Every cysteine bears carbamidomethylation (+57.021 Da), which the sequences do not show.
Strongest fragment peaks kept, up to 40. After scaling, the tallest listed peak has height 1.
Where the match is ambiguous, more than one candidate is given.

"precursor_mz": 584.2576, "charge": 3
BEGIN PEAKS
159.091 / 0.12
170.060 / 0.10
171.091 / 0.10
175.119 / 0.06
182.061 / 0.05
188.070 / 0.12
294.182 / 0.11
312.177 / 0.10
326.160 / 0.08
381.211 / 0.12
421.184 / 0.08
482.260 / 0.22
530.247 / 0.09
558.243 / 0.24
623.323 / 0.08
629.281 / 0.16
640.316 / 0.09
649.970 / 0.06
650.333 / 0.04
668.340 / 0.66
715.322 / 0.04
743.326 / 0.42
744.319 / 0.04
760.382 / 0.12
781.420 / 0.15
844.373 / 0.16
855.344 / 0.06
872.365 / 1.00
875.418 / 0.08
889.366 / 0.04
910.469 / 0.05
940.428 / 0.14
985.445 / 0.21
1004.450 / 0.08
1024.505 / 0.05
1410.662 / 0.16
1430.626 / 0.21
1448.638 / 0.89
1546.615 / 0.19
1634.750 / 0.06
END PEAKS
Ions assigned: 294.182: y2, 381.211: y3, 482.260: y4, 668.340: y5, 781.420: y6, 910.469: y7, 1024.505: y8, 650.333: y5-H2O, 326.160: y5-NH3²⁺, 421.184: b4-H3PO4, 558.243: b5-H3PO4, 629.281: b6-H3PO4, 743.326: b7-H3PO4, 872.365: b8-H3PO4, 985.445: b9-H3PO4, 159.091: imm(W)
Rank 1: S[Phospho]VDHHANEIWTSFK
Confidence: 0.99
Competing matches: n/a
PTMs: phosphorylation on S1 | Chemical formula: C75H108N21O26P | Monoisotopic mass: 1749.7512 Da | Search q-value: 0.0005 | Neutral mass: 1749.751 Da | Order not fixed by the main ion series: S1-A6, F13-K14

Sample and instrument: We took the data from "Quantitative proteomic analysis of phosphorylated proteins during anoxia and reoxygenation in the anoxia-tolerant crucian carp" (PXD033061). The sample originates from Carassius carassius. Experimental condition: material: brain; extract: phosphopeptides (TiO2 enrichment). For digestion, trypsin was used. MS instrument: Q Exactive.